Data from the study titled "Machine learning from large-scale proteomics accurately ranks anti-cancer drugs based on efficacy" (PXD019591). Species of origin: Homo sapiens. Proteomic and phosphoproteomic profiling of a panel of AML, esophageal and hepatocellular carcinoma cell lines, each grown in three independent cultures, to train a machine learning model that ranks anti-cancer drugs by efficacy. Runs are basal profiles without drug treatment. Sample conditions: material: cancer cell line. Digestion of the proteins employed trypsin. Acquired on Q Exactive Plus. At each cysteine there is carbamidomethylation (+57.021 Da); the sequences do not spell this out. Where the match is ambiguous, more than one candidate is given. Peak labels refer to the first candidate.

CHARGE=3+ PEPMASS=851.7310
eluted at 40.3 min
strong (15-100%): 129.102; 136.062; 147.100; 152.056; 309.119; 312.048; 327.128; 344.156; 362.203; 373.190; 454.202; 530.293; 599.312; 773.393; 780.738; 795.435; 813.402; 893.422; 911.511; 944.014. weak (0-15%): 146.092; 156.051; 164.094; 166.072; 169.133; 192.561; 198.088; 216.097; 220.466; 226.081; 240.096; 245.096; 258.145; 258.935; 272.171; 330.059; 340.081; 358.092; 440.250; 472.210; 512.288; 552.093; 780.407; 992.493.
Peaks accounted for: y3 at 362.203, y5 at 530.293, y8 at 893.422, b2 at 216.097, b3 at 344.156, b4 at 472.210, y1-H2O at 129.102, y2-NH3 at 258.145, y5-H2O at 512.288, y6-H3PO4 at 599.312, y8-H3PO4 at 795.435, y18-H3PO4++ at 992.493, b2-H2O at 198.088, b3-NH3 at 327.128, b4-H2O at 454.202, int PM[Oxidation] at 245.096, int PM[Oxidation]K at 373.190, int PVKD at 440.250
Hits:
1. QSQQPM[Oxidation]KPIS[Phospho]PVKDPVS[Phospho]PASQK: 0.90
Modified residues: oxidation on M6, phosphorylation on S10 and phosphorylation on S17
Mass error: -1.4 ppm
Neutral mass: 2552.171 Da
Stretches of unproven order: Q1-S2, P5-D14, P15-S17, P18-A19, S20-K22